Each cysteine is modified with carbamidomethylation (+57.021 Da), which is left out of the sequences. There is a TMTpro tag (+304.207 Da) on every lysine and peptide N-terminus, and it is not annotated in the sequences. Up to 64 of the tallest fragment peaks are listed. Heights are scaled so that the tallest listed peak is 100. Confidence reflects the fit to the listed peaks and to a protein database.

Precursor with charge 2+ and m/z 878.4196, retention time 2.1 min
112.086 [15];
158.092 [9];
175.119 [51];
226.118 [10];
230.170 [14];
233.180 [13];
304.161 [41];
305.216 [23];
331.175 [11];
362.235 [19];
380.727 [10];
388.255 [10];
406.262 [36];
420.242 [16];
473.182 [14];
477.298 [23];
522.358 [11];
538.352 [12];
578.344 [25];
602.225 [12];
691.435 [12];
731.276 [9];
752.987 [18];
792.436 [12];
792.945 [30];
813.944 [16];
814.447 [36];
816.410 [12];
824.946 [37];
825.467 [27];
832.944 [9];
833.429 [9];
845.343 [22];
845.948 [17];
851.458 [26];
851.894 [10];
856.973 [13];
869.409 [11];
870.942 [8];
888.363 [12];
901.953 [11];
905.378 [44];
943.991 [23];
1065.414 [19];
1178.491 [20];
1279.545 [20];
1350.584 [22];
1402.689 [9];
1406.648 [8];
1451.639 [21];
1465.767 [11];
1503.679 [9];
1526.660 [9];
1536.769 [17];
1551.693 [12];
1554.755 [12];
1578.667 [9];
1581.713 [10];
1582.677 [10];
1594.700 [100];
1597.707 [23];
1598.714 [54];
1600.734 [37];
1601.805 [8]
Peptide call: TATLCPQSCEER
Estimated probability: 99%
Not ruled out: none in contention
Molecular formula: C64[13C]7H119N19[15N]2O26S2
Monoisotopic mass: 1754.8252 Da
Precursor mass error: -0.3 ppm
Explained intensity: 36%
Cleavages seen: 7 of 11
Source protein: von Willebrand factor (VWF, P04275)
Taxon: Homo sapiens
Measured neutral mass: 1754.825 Da
Stretches of unproven order: P6-E10
Labelled peaks:
112.086 [15] = immonium R-NH3;
158.092 [9] = y1-NH3;
175.119 [51] = y1;
226.118 [10] = ?;
230.170 [14] = ?;
233.180 [13] = ?;
304.161 [41] = y2;
305.216 [23] = tag ion;
331.175 [11] = ?;
362.235 [19] = ?;
380.727 [10] = ?;
388.255 [10] = ?;
406.262 [36] = b1;
420.242 [16] = ?;
473.182 [14] = internal-CPQS;
477.298 [23] = b2;
522.358 [11] = ?;
538.352 [12] = ?;
578.344 [25] = b3;
602.225 [12] = internal-PQSCE;
691.435 [12] = b4;
731.276 [9] = ?;
752.987 [18] = ?;
792.436 [12] = ?;
792.945 [30] = ?;
813.944 [16] = ?;
814.447 [36] = ?;
816.410 [12] = ?;
824.946 [37] = ?;
825.467 [27] = ?;
832.944 [9] = ?;
833.429 [9] = ?;
845.343 [22] = ?;
845.948 [17] = ?;
851.458 [26] = b5;
851.894 [10] = ?;
856.973 [13] = ?;
869.409 [11] = precursor-H2O^2+;
870.942 [8] = ?;
888.363 [12] = y7-NH3;
901.953 [11] = ?;
905.378 [44] = y7;
943.991 [23] = ?;
1065.414 [19] = y8;
1178.491 [20] = y9;
1279.545 [20] = y10;
1350.584 [22] = y11;
1402.689 [9] = ?;
1406.648 [8] = ?;
1451.639 [21] = ?;
1465.767 [11] = ?;
1503.679 [9] = ?;
1526.660 [9] = ?;
1536.769 [17] = ?;
1551.693 [12] = ?;
1554.755 [12] = ?;
1578.667 [9] = ?;
1581.713 [10] = b11;
1582.677 [10] = ?;
1594.700 [100] = ?;
1597.707 [23] = ?;
1598.714 [54] = ?;
1600.734 [37] = ?;
1601.805 [8] = ?

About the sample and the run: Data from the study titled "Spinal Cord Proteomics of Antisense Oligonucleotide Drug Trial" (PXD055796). Sample organism: Homo sapiens. Recorded for this sample: run type: fraction series; material: spinal cord tissue; extract: high-pH reversed-phase peptide fraction; fraction: 56. Proteolysis was carried out with trypsin. Fragmentation was carried out by HCD, with Orbitrap Astral as the instrument.